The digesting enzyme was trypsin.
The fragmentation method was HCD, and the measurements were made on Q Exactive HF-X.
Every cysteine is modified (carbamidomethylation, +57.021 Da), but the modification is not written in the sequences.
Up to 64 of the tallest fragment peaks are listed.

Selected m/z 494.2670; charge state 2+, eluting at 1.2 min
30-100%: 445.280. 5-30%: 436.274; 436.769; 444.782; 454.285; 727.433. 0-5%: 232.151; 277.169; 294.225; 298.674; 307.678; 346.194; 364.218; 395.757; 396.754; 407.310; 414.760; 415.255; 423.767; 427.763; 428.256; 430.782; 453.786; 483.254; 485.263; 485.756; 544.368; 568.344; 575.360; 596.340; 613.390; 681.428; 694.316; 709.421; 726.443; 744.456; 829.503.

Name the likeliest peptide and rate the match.
R(+6)NS(ph)HLLR(+6)
How sure: 0.99
Alternatives: none in contention

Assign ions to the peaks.
277.169 b2; 294.225 y2; 298.674 b5-H3PO4++; 346.194 b3-H3PO4; 364.218 y6-H3PO4++; 407.310 y3; 445.280 p-H3PO4++; 483.254 b4-H3PO4; 485.263 p-H2O++; 485.756 p-NH3++; 544.368 y4; 596.340 b5-H3PO4; 613.390 y5-H3PO4; 694.316 b5; 709.421 b6-H3PO4; 727.433 y6-H3PO4